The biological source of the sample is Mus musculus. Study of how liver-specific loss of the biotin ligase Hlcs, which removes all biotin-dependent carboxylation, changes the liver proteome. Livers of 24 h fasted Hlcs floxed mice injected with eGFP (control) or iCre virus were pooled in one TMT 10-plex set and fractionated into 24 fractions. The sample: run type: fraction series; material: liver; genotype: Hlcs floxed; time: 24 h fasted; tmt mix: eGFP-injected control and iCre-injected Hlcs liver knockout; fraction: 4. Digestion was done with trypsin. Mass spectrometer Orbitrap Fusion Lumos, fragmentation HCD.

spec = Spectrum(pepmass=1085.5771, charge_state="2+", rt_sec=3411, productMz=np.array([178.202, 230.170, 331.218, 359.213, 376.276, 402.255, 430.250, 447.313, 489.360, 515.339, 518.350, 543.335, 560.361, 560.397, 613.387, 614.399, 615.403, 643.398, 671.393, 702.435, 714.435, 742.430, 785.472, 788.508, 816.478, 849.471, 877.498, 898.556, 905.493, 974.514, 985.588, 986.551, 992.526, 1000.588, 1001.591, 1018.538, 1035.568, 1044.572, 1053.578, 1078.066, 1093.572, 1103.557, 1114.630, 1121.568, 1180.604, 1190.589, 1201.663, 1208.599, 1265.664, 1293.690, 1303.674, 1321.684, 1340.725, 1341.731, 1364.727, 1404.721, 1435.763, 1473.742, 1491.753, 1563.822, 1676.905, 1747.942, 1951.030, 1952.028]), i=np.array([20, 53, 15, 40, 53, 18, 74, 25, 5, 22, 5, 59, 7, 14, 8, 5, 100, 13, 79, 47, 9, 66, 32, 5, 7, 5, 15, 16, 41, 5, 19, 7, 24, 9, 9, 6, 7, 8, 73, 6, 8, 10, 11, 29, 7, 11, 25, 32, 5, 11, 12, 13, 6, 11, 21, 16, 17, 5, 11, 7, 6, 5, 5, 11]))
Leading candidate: [+229.1629]-EAIQAYSESLM[+15.9949]SPAAK[+229.1629]
How sure: high
Elemental formula: C89[13C]8H158N20[15N]2O31S
Theoretical neutral mass: 2169.1393 Da
Precursor mass error: +0.2 ppm
Explained intensity: 88%
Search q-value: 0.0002
Protein: Scavenger receptor class B member 1 (Scarb1, Q61009)
Order not fixed by the main ion series: none
Fragment ions: 376.276 (y1 +K[+229.1629]); 447.313 (y2 +A); 518.350 (y3 +A); 615.403 (y4 +P); 702.435 (y5 +S); 849.471 (y6 +M[+15.9949]); 1265.664 (y10); 359.213 (b1 +[+229.1629]-E); 430.250 (b2 +A); 543.335 (b3 +I); 671.393 (b4 +Q); 742.430 (b5 +A); 905.493 (b6 +Y); 992.526 (b7 +S); 1121.568 (b8 +E); 1208.599 (b9 +S); 1321.684 (b10 +L); 785.472 (y6-CH4SO); 898.556 (y7-CH4SO); 985.588 (y8-CH4SO); 1114.630 (y9-CH4SO); 1201.663 (y10-CH4SO); 1364.727 (y11-CH4SO); 1435.763 (y12-CH4SO); 1563.822 (y13-CH4SO); 1676.905 (y14-CH4SO); 1747.942 (y15-CH4SO); 974.514 (b7-H2O); 1103.557 (b8-H2O); 1190.589 (b9-H2O); 1303.674 (b10-H2O); 1404.721 (b11-CH4SO); 1491.753 (b12-CH4SO); 331.218 (a1); 402.255 (a2); 515.339 (a3); 643.398 (a4); 714.435 (a5); 877.498 (a6); 1093.572 (a8); 1180.604 (a9); 1293.690 (a10); 1053.578 (p-CH4SO++); 230.170 (whole tag)